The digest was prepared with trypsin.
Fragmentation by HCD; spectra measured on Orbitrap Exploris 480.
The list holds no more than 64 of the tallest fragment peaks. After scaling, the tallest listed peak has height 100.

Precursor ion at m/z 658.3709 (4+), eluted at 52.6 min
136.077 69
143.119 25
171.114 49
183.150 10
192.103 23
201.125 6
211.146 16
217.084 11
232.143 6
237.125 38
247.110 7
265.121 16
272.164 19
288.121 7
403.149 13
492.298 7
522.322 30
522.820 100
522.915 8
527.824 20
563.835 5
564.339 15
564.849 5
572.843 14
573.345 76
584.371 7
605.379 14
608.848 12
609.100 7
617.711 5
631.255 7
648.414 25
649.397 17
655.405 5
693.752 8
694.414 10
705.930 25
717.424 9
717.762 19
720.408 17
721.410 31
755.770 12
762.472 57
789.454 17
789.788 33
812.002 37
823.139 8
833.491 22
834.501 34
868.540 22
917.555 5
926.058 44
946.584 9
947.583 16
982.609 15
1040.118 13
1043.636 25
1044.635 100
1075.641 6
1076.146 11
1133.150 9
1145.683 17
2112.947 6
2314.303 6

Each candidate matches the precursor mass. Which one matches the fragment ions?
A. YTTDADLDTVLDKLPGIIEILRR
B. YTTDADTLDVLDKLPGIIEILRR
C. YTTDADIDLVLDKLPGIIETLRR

C.

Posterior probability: 0.99
Assigned peaks:
Y immonium 136.08
y13^2 762.47
y16^2 926.06
a2 237.13
y14^2 812.00
y21^3 iso1 789.79
y11^2 648.41
y12^2 705.93
y15^2 868.54
y9^2 527.82
y19^3 iso1 717.76
y21^3 789.45
b2 265.12
y17^2 982.61
y18^2 1040.12
TDAD internal 403.15
y20^3 755.77
y19^2 iso1 1076.15
y19^3 717.42
y20^2 1133.15
y18^3 693.75
y22^3 823.14
b2-18 247.11
y10^2 584.37
TDA internal 288.12
y19^2 1075.64
y16^3 617.71
y17^3 655.41
y16-17^2 917.56
Further peaks fit a co-eluting peptide: AVTPLLDLFLGR [z=2] - b2 171.11, y2 232.14, b3 272.16, y4 492.30, y5 605.38, y6 720.41, y7 833.49, y8 946.58, y9 1043.64